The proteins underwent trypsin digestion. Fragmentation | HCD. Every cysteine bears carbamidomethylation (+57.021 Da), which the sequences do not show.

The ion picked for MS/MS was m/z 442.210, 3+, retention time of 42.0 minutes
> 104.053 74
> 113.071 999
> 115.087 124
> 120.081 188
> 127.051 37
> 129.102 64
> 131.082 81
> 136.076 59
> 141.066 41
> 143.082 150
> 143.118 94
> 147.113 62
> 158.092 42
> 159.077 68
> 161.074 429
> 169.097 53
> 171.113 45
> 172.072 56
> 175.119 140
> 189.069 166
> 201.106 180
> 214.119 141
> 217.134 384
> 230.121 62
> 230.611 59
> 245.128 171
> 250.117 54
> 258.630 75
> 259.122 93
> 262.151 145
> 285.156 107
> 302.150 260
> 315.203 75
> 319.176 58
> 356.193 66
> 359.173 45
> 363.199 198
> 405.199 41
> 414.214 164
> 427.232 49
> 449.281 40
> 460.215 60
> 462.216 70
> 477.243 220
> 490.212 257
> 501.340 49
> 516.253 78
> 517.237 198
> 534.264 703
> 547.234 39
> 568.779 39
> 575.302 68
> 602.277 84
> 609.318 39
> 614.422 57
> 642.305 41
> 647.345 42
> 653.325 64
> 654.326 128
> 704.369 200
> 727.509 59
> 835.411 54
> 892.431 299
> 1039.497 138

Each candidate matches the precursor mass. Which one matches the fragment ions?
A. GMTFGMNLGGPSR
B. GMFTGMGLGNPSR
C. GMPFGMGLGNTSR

Candidate C.

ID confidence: secure, 99%
Assigned peaks: 175.12 y1, 262.15 y2, 363.20 y3, 477.24 y4, 534.26 y5, 647.35 y6, 704.37 y7, 835.41 y8, 892.43 y9, 1039.50 y10, 568.78 y11^2+, 189.07 b2, 490.21 b5, 158.09 y1-NH3, 460.22 y4-NH3, 230.12 y4-H2O^2+, 230.61 y4-NH3^2+, 516.25 y5-H2O, 517.24 y5-NH3, 258.63 y5-H2O^2+, 259.12 y5-NH3^2+, 161.07 a2, 462.22 a5, 143.12 int. GL-CO, 171.11 int. GL, 172.07 int. GN, 217.13 int. PF-CO, 245.13 int. PF, 285.16 int. LGN, 302.15 int. PFG, 359.17 int. GMGL, 104.05 immonium M, 120.08 immonium F